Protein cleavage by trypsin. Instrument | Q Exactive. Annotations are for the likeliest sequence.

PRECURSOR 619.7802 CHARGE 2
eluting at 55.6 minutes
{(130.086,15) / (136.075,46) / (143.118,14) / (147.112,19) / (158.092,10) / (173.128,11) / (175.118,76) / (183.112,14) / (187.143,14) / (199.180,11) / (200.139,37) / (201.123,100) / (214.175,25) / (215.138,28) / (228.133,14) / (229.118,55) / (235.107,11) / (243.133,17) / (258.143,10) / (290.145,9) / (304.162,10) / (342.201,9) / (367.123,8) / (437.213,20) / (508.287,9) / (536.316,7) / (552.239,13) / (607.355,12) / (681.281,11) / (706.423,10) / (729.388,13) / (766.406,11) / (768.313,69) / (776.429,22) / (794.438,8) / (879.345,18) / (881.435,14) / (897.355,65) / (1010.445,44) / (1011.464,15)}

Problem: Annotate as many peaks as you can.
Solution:
- y1 +R, 175.12
- y2 +D, 290.15
- y3 +F, 437.21
- y4 +D, 552.24
- y5 +Q(deam), 681.28
- y6 +S, 768.31
- y7 +E, 897.36
- y8 +L, 1010.45
- b2 +DL, 229.12
- b3 +L, 342.20
- y1-NH3, 158.09
- y7-H2O, 879.35
- a2, 201.12
- int LE-CO, 215.14
- int LE, 243.13

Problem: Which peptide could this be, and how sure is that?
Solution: DLLESQ(deam)DFDR, probability 0.99

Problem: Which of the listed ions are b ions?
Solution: b2 and b3.

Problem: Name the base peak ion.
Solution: It is a2 at m/z 201.123: the first 2 residues (DL), charge 1+, minus CO.